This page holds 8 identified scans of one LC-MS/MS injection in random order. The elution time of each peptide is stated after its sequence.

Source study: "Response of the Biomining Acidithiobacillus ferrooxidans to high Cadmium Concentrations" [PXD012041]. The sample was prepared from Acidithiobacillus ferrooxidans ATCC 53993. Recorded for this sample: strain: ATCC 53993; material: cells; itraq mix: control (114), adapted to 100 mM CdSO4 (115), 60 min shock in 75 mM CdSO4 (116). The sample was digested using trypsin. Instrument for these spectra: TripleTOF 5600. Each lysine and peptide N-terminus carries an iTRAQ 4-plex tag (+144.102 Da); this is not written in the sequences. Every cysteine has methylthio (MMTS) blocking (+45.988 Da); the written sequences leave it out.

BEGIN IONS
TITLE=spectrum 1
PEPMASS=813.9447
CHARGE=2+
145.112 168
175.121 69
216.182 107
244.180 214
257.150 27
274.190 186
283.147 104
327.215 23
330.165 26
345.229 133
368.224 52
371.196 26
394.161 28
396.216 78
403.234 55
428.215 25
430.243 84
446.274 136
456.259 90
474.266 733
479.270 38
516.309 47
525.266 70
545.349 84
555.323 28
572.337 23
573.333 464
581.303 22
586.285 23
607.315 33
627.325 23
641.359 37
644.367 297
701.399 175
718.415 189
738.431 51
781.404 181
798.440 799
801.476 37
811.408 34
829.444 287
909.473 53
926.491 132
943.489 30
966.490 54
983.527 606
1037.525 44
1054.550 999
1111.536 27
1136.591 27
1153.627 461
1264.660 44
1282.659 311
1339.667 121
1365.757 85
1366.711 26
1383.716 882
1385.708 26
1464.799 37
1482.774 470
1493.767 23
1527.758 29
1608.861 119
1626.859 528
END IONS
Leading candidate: VTEVAGQPGQLEVR, probability 99%
Ion assignments:
y1 175.121
a1 216.182
b1 244.180
y2 274.190
b2-H2O 327.215
internal-TEV 330.165
b2 345.229
y3 403.234
a3 446.274
b3-H2O 456.259
b3 474.266
y4 516.309
internal-PGQLE 525.266
b4-H2O 555.323
b4 573.333
b5 644.367
b6 701.399
y7-NH3 781.404
y7 798.440
b7 829.444
b8-NH3 909.473
b8 926.491
b9-NH3 966.490
b9 983.527
y10-NH3 1037.525
y10 1054.550
y11-NH3 1136.591
y11 1153.627
y12-H2O 1264.660
y12 1282.659
y13-NH3 1366.711
y13 1383.716
Retention time: 68.5 min

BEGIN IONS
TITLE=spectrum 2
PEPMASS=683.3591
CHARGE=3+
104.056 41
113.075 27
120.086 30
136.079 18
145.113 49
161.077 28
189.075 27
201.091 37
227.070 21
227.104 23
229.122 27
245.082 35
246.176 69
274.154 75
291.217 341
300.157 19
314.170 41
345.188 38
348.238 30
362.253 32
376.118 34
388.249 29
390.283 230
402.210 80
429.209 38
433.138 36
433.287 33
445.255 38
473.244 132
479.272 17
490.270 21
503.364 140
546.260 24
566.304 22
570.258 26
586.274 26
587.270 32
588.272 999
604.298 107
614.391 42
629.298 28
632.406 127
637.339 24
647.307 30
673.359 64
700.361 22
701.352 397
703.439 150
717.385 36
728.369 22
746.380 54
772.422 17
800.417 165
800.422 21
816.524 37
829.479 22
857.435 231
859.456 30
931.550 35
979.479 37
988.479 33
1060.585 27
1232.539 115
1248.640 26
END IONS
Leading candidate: EAGADIVGMEDLAELVK, probability 99%
Ion assignments:
b1 274.154
y1 291.217
internal-LAE 314.170
b2 345.188
y2 390.283
b3 402.210
internal-GMED 433.138
b4 473.244
y3 503.364
b5-H2O 570.258
b5 588.272
y4-H2O 614.391
y4 632.406
a6 673.359
b6 701.352
y5 703.439
a7 772.422
b7 800.422
y6 816.524
b8 857.435
y7 931.550
b9 988.479
y8 1060.585
b11 1232.539
y10 1248.640
Retention time: 146.7 min

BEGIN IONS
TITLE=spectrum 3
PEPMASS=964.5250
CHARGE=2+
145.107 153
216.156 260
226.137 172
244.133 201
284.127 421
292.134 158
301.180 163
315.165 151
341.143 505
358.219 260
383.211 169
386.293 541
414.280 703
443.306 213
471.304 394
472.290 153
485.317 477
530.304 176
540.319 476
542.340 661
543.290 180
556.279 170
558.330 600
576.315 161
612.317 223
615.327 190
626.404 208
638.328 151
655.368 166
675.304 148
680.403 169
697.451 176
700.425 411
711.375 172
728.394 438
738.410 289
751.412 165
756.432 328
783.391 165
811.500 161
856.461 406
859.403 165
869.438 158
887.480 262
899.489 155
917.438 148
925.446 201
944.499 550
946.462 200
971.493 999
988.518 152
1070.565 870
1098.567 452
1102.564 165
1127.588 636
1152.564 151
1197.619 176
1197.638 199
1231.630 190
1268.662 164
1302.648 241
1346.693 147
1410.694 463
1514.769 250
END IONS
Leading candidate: VNLSPTMGPGVAVDLSGLG, probability 90%
Ion assignments:
tag ion 145.107
y4-H2O 315.165
b2 358.219
a3 443.306
b3 471.304
b4-H2O 540.319
b4 558.330
b6 756.432
b7 887.480
b8 944.499
b10 1098.567
b11 1197.638
b12 1268.662
Retention time: 148.9 min

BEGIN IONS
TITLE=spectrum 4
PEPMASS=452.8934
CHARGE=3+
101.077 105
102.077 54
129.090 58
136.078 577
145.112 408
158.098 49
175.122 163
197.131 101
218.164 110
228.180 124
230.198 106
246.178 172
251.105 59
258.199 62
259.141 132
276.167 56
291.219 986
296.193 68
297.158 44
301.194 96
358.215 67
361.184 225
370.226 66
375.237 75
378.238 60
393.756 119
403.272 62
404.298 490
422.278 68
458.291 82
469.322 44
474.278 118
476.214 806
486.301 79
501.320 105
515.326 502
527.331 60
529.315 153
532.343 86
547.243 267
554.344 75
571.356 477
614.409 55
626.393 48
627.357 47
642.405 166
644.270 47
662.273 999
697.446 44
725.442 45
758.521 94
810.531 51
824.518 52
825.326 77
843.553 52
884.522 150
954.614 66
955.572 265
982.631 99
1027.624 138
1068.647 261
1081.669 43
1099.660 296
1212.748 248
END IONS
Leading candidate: TDDADYQIK, probability 99%
Ion assignments:
immonium Y 136.078
a1 218.164
y1 291.219
b2 361.184
y2 404.298
b3 476.214
y3-NH3 515.326
b4 547.243
b5-H2O 644.270
b5 662.273
b6 825.326
Probable second peptide in the scan: IAGQKPVVTR, charge 3, m/z 452.95; its peaks: y2 276.167, y3 375.237, y5 571.356, y6 843.553, b7 982.631
Retention time: 39.4 min

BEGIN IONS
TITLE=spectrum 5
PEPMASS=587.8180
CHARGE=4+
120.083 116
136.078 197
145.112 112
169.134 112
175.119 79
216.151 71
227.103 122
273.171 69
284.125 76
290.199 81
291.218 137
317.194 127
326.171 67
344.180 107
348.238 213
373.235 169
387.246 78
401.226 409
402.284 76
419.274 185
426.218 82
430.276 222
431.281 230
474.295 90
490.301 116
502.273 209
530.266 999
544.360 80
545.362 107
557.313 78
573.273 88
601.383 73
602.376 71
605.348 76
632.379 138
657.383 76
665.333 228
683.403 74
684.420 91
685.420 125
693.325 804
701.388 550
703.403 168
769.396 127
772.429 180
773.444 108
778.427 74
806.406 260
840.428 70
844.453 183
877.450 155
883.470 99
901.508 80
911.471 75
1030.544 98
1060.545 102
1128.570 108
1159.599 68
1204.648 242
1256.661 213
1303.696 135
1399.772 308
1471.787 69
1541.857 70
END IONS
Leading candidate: AGQEYLAAPVFGRPDAAAAGK, probability 99%
Ion assignments:
immonium F 120.083
immonium Y 136.078
b2 273.171
y1 291.218
y2 348.238
a3 373.235
b3 401.226
y3 419.274
y4 490.301
a4 502.273
b4 530.266
internal-PVFGR 557.313
y6 632.379
a5 665.333
b5 693.325
b6 806.406
y8 844.453
b7 877.450
y11 1204.648
y12 1303.696
y14 1471.787
Retention time: 89.9 min

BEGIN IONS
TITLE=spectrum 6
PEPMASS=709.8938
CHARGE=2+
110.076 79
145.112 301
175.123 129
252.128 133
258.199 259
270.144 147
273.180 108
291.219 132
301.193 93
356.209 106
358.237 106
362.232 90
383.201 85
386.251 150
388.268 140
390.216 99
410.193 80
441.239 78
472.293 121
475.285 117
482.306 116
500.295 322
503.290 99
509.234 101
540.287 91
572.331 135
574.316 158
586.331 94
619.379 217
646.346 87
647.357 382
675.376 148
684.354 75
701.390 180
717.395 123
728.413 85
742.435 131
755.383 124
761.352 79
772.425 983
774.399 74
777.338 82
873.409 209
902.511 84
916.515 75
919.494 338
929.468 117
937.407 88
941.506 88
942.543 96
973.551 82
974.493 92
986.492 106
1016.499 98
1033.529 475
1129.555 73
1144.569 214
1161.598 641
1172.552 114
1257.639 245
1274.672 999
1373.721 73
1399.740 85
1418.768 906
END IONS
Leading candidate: LQNFPTALSQR, probability 99%
Ion assignments:
internal-PTA 270.144
b2 386.251
y3 390.216
a3 472.293
b3 500.295
y4 503.290
b4 647.357
y6 675.376
precursor-NH3^2+ 701.390
y7 772.425
b7 916.515
y8 919.494
y9-NH3 1016.499
y9 1033.529
y10-NH3 1144.569
y10 1161.598
Retention time: 82.3 min

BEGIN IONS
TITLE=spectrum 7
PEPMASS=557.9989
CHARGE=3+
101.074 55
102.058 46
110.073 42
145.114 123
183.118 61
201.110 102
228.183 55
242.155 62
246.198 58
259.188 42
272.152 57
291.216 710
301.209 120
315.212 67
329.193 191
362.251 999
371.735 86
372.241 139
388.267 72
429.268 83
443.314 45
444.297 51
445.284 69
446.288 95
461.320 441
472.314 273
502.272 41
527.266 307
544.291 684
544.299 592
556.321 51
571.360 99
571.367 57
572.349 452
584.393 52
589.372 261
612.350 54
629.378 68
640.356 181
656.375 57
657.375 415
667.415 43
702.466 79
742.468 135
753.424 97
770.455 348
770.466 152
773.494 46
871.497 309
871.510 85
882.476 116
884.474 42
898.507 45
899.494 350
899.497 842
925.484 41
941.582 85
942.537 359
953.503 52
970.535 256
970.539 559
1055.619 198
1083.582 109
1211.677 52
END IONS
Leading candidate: RQDLLEAIQVAK, probability 99%
Ion assignments:
y1 291.216
b1 301.209
b4^2+ 329.193
y2 362.251
b2 429.268
y3-NH3 444.297
y3 461.320
b3-NH3 527.266
b3 544.299
y4-H2O 571.367
y4-NH3 572.349
y4 589.372
b4-NH3 640.356
b4 657.375
y5 702.466
a5 742.468
b5-NH3 753.424
b5 770.466
y6 773.494
a6 871.510
b6-NH3 882.476
b6 899.497
b7-NH3 953.503
b7 970.539
b9 1211.677
Retention time: 92.1 min

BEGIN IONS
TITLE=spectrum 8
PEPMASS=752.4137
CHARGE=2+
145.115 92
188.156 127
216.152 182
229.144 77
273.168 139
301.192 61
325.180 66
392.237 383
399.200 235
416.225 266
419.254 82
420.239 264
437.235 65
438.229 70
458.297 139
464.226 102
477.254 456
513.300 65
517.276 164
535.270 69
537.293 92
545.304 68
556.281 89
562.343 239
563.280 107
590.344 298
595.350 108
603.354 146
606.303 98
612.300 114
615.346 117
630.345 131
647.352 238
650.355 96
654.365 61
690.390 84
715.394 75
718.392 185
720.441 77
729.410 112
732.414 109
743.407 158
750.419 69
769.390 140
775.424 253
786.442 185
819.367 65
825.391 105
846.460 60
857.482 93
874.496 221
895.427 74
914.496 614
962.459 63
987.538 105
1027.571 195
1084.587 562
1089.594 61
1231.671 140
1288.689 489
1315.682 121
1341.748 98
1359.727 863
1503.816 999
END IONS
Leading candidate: AGFGLGAGVLTPGSR, probability 99%
Ion assignments:
b2 273.168
a3 392.237
y4-NH3 399.200
y4 416.225
b3 420.239
b4 477.254
y5 517.276
a5 562.343
b5 590.344
y6 630.345
b6 647.352
b7 718.392
y7 729.410
precursor-H2O^2+ 743.407
b8 775.424
y8 786.442
y9 857.482
b9 874.496
y10 914.496
y11 1027.571
y12 1084.587
y13 1231.671
y14 1288.689
Retention time: 97.0 min